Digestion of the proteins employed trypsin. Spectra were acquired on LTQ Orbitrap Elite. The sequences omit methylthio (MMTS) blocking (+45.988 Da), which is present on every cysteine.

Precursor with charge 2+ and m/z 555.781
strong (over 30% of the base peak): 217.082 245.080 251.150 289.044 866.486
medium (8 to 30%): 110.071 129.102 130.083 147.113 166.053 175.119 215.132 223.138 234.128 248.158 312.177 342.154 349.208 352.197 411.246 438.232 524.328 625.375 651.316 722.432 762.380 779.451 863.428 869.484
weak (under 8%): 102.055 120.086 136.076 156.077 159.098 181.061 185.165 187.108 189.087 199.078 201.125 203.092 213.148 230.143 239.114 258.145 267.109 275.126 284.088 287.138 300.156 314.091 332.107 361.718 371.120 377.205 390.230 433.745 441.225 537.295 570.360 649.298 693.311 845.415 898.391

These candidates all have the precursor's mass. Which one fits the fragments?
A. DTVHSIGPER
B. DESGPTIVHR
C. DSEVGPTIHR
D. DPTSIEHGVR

B fits best. Counting the matched b and y ions gives 2 for A, 13 for B, 5 for C and 1 for D.

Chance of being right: 0.99
Annotation:
ion	m/z
y1	175.119
y2	312.177
y3	411.246
y4	524.328
y5	625.375
y6	722.432
y6(2+)	361.718
y7	779.451
y7(2+)	390.230
y8	866.486
y8(2+)	433.745
b2	245.080
b3	332.107
b4-H2O	371.120
a2	217.082
immonium E	102.055
immonium H	110.071